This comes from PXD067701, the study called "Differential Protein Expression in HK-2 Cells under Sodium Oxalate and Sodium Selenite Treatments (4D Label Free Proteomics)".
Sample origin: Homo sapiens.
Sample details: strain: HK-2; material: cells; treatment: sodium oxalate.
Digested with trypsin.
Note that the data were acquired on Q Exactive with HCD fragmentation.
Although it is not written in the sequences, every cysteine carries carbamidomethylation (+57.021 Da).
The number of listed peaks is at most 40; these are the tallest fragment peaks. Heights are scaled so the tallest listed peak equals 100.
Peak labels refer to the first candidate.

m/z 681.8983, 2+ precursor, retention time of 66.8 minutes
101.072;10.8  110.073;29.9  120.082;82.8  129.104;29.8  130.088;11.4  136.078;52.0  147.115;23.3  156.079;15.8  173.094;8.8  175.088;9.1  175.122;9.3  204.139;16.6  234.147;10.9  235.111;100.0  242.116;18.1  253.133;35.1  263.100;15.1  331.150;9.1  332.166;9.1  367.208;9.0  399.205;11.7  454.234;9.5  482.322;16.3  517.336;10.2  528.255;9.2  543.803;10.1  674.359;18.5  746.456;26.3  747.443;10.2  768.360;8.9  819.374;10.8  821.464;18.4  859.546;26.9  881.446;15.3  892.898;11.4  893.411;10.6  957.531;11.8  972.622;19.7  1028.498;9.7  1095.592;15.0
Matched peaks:
129.10,y1-18
859.55,y8
746.46,y7
147.12,y1
972.62,y9
242.12,b3-18
130.09,y1-17
234.15,y2
101.07,immonium Q
517.34,y5
173.09,b2
Peptide matches:
  ATSMLITQGLISK (confidence 90%)
Formula: C59H107N15O19S
Bonds covered: 7 of 12
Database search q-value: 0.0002
Protein match: OCIA domain-containing protein 1 (OCIAD1, Q9NX40)
Organism: Homo sapiens
Stretches of unproven order: A1-T2, S3-M4, T7-Q8, G9-I11